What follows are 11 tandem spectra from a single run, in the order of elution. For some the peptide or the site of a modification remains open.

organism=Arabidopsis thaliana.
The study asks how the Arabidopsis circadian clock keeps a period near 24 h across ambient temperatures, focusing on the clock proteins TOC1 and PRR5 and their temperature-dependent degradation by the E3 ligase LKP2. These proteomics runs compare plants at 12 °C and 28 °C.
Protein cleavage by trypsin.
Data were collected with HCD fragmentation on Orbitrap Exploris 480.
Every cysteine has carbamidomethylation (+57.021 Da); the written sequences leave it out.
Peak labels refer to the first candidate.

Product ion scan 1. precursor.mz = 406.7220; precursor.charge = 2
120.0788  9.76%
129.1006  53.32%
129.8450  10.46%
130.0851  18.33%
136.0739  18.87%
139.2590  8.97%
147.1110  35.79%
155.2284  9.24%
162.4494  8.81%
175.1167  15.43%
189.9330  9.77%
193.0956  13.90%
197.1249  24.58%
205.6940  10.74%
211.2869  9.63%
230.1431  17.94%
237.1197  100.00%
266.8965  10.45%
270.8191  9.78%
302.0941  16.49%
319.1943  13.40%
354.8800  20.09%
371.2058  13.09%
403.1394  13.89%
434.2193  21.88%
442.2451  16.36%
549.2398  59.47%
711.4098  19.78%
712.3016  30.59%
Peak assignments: 129.1006 [y1-H2O], 147.1110 [y1], 130.0851 [y1-NH3], 442.2451 [b4], 371.2058 [b3]
Top candidate: KQNASHK
Confidence in the match: 40%

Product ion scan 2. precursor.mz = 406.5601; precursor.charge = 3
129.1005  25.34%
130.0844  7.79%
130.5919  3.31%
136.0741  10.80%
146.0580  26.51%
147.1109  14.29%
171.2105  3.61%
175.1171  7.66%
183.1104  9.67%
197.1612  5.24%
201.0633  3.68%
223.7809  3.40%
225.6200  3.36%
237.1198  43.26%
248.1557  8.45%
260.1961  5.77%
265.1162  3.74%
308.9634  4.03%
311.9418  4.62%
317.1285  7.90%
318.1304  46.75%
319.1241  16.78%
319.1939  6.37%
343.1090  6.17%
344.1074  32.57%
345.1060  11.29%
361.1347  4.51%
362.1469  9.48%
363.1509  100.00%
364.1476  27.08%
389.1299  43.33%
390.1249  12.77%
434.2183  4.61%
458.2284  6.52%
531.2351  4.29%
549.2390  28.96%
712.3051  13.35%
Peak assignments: none made
Top candidate: unknown

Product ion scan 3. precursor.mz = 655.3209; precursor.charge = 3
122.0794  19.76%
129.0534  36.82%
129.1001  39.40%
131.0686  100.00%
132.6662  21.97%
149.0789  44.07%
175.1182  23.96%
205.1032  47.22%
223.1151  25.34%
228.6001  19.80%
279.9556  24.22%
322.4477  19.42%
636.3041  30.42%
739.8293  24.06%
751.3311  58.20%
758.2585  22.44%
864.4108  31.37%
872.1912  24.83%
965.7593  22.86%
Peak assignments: none made
Top candidate: no peptide assigned

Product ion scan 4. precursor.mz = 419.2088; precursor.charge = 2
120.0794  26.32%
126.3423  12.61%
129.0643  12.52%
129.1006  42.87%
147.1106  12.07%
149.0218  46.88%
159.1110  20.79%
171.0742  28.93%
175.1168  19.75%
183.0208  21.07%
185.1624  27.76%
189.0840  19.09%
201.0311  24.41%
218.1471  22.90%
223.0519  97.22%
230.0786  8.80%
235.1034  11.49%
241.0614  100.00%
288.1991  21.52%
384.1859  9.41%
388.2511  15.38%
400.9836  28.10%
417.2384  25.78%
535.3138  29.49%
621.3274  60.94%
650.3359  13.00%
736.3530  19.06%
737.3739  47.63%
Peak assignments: 621.3274 [y5], 120.0794 [imm F], 417.2384 [y3], 288.1991 [y2], 175.1168 [y1], 189.0840 [a2], 736.3530 [y6]
Top candidate: TDGFELR
Confidence in the match: 90%
Chemical formula: C36H56N10O13; Theoretical neutral mass: 836.4028 Da; Precursor error: +0.3 ppm; Intensity explained: 23%

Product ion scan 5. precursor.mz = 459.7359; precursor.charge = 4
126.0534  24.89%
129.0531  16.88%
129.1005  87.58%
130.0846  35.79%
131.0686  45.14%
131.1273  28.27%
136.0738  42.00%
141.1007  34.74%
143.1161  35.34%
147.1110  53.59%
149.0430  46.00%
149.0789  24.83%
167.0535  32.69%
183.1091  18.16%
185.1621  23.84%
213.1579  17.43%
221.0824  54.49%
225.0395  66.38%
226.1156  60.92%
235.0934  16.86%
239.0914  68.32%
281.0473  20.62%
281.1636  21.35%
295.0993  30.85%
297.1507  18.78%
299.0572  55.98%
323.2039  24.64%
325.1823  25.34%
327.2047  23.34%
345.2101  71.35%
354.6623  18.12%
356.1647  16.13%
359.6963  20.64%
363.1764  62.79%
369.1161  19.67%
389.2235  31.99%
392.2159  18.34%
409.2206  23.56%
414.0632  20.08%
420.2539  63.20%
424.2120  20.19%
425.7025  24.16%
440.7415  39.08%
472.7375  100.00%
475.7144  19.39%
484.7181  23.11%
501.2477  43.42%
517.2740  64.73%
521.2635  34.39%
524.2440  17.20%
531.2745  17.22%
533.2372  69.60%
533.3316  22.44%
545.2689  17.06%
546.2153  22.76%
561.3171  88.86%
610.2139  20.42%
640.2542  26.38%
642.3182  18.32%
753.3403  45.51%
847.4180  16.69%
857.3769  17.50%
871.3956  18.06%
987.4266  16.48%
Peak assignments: none made
Top candidate: no confident match

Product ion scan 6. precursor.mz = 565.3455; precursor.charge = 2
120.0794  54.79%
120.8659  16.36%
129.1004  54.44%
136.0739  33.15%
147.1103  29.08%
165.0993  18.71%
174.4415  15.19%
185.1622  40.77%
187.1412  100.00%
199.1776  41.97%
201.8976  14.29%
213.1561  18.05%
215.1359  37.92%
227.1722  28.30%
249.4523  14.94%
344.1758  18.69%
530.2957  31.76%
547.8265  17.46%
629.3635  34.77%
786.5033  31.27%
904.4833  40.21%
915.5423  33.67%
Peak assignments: none made
Top candidate: not identified

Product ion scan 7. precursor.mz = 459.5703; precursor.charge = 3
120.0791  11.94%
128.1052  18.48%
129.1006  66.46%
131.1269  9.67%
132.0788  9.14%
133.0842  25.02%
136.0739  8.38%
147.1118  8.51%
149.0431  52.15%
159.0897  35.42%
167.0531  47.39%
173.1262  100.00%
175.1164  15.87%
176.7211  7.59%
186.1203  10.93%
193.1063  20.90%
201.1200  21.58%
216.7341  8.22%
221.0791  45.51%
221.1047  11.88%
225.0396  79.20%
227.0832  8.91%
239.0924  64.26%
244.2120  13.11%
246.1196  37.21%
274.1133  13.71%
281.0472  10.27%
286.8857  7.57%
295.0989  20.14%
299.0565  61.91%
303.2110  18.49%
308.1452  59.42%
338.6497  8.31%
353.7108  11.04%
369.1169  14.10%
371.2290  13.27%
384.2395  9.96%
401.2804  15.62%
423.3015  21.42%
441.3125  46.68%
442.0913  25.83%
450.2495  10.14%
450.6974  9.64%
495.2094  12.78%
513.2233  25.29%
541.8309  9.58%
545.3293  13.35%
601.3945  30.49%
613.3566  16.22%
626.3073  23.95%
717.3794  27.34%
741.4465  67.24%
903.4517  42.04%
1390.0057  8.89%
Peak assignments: 173.1262 [a2], 903.4517 [y7], 159.0897 [imm W], 717.3794 [y6], 201.1200 [b2], 303.2110 [y2], 175.1164 [y1], 545.3293 [y4]
Top candidate: TVSWWGDEIKR
Confidence in the match: 90%
Chemical formula: C63H93N17O18; Theoretical neutral mass: 1375.6884 Da; Precursor error: +0.5 ppm; Intensity explained: 20%

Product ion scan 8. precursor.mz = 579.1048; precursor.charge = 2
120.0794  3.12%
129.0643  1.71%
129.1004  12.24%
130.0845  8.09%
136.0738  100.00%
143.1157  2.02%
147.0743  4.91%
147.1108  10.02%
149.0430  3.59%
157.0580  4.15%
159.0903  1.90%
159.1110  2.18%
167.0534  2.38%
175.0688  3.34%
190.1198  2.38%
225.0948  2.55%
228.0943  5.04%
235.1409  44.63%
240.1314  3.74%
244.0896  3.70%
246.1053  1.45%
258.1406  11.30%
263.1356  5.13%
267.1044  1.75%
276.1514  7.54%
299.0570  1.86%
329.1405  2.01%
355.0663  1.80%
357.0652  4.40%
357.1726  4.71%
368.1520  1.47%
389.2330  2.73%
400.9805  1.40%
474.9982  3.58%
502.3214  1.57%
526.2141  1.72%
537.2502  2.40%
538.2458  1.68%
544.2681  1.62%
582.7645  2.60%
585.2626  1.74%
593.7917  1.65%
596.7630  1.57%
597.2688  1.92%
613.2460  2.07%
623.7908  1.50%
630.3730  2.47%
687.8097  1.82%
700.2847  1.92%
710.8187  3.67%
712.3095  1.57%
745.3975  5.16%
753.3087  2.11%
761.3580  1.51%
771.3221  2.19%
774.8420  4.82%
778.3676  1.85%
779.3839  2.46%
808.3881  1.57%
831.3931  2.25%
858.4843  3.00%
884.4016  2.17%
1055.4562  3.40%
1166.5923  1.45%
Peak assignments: none made
Top candidate: unidentified

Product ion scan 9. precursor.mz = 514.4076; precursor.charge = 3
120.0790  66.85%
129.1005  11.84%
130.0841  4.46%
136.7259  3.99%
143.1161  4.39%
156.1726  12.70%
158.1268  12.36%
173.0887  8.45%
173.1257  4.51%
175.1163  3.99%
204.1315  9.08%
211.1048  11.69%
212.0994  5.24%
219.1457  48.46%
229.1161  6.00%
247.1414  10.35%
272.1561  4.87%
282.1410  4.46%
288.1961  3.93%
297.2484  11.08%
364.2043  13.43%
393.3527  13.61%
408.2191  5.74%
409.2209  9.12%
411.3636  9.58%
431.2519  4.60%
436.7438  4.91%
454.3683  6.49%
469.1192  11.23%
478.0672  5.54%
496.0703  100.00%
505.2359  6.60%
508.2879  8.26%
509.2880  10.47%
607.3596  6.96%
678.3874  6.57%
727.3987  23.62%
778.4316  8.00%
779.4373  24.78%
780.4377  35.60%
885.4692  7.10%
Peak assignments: none made
Top candidate: no confident match

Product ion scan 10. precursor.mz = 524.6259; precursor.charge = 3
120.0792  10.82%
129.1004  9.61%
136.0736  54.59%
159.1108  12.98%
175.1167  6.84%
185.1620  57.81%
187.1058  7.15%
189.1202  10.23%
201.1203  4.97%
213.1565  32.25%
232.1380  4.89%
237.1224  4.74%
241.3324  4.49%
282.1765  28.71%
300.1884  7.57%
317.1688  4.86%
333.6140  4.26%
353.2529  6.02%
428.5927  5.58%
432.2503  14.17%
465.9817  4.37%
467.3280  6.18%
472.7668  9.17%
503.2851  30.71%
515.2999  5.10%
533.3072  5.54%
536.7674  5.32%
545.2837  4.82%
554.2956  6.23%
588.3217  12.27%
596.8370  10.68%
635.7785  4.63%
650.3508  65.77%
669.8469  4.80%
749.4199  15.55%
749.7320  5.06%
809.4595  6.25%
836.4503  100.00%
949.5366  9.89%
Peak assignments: none made
Top candidate: not identified

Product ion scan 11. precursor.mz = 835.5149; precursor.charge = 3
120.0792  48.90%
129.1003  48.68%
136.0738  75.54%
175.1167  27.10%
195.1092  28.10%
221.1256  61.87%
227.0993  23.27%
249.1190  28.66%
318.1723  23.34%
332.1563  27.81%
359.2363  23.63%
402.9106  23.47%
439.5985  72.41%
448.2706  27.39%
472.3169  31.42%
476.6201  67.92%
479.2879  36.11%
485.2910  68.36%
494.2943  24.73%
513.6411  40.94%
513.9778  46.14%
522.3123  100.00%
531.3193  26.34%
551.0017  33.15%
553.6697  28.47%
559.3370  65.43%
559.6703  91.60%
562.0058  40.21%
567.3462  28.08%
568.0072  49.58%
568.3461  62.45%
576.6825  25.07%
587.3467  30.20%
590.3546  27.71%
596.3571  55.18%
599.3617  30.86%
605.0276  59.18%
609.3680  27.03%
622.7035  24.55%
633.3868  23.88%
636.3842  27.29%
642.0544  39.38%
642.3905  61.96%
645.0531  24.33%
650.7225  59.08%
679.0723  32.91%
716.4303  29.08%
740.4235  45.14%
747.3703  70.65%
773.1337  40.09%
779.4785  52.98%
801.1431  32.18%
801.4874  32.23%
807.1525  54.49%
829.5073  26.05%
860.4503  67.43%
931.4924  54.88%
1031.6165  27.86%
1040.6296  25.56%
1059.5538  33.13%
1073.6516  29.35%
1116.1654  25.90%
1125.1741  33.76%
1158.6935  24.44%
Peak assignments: none made
Top candidate: none found